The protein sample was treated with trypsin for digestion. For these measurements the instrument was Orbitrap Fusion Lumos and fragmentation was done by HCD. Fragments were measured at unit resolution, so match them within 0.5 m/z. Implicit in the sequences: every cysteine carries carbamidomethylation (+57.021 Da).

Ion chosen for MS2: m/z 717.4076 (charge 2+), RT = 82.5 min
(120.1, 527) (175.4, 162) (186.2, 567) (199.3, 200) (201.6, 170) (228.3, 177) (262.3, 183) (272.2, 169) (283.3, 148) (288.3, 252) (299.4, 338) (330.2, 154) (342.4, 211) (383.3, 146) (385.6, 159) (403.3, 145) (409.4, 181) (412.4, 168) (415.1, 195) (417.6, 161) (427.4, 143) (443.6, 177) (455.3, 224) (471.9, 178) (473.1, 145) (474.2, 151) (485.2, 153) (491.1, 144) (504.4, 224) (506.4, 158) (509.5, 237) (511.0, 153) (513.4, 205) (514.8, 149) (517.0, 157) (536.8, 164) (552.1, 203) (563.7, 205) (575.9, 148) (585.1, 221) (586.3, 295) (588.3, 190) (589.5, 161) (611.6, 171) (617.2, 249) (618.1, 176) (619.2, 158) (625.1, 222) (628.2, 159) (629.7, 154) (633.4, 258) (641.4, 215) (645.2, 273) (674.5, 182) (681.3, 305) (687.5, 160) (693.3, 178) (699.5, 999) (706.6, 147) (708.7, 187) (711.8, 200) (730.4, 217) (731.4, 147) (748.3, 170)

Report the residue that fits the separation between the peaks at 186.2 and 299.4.
Gap: 113.2 | Match: leucine or isoleucine (L/I) | Residue mass: 113.1

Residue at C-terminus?
R = arginine.

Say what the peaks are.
[(175.4, "y1 +R"), (288.3, "y2 +L"), (403.3, "y3 +D"), (504.4, "y4 +T"), (730.4, "y6 +IL"), (625.1, "y10(2+)"), (186.2, "b2 +GQ"), (299.4, "b3 +L"), (412.4, "b4 +L"), (687.5, "b6-17"), (513.4, "a5"), (708.7, "precursor-18(2+)")]

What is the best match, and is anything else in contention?
GQLLEYILTDLR - 99%